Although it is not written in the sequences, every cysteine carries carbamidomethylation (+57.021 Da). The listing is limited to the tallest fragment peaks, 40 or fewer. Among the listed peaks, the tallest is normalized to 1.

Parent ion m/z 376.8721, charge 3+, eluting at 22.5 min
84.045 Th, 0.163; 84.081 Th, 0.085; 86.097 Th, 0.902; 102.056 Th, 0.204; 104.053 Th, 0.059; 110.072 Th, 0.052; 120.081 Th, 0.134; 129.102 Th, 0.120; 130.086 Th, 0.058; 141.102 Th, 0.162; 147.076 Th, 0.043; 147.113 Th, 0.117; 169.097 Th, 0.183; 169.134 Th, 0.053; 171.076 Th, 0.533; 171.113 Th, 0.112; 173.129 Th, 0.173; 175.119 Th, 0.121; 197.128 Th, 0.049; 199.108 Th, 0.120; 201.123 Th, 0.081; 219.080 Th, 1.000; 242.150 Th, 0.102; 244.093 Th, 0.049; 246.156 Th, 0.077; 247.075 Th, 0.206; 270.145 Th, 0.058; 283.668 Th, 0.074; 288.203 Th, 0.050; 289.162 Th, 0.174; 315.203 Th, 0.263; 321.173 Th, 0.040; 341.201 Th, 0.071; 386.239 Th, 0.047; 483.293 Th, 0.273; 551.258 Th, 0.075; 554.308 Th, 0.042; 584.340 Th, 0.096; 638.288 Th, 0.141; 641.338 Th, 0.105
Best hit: LSSSLSHEIR
Probability: 0.99
Modified residues: none; Theoretical neutral mass: 1127.5935 Da; Error: +0.9 ppm; Explained intensity: 31%; Organism: Myxococcus xanthus; Precursor neutral mass: 1127.594 Da; Order not fixed by the main ion series: L1-S2, S3-L5, H7-E8
Peak labels:
84.045 Th, 0.163 = immonium E-H2O; 84.081 Th, 0.085 = n/a; 86.097 Th, 0.902 = immonium L/I; 102.056 Th, 0.204 = immonium E; 104.053 Th, 0.059 = n/a; 110.072 Th, 0.052 = immonium H; 120.081 Th, 0.134 = n/a; 129.102 Th, 0.120 = n/a; 130.086 Th, 0.058 = n/a; 141.102 Th, 0.162 = n/a; 147.076 Th, 0.043 = n/a; 147.113 Th, 0.117 = n/a; 169.097 Th, 0.183 = n/a; 169.134 Th, 0.053 = n/a; 171.076 Th, 0.533 = n/a; 171.113 Th, 0.112 = n/a; 173.129 Th, 0.173 = a2; 175.119 Th, 0.121 = y1; 197.128 Th, 0.049 = n/a; 199.108 Th, 0.120 = n/a; 201.123 Th, 0.081 = b2; 219.080 Th, 1.000 = n/a; 242.150 Th, 0.102 = n/a; 244.093 Th, 0.049 = n/a; 246.156 Th, 0.077 = n/a; 247.075 Th, 0.206 = n/a; 270.145 Th, 0.058 = b3-H2O; 283.668 Th, 0.074 = n/a; 288.203 Th, 0.050 = y2; 289.162 Th, 0.174 = n/a; 315.203 Th, 0.263 = n/a; 321.173 Th, 0.040 = y5^2; 341.201 Th, 0.071 = n/a; 386.239 Th, 0.047 = n/a; 483.293 Th, 0.273 = n/a; 551.258 Th, 0.075 = n/a; 554.308 Th, 0.042 = y4; 584.340 Th, 0.096 = n/a; 638.288 Th, 0.141 = n/a; 641.338 Th, 0.105 = y5

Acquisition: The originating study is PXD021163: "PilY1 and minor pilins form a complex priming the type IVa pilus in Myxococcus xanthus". Sample source (organism): Myxococcus xanthus DK 1622. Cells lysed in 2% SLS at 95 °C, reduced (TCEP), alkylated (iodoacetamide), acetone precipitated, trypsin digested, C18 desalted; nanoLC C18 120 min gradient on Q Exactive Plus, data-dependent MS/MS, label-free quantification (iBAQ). Experimental condition: strain: DK1622 derivative. The proteins were cleaved with trypsin.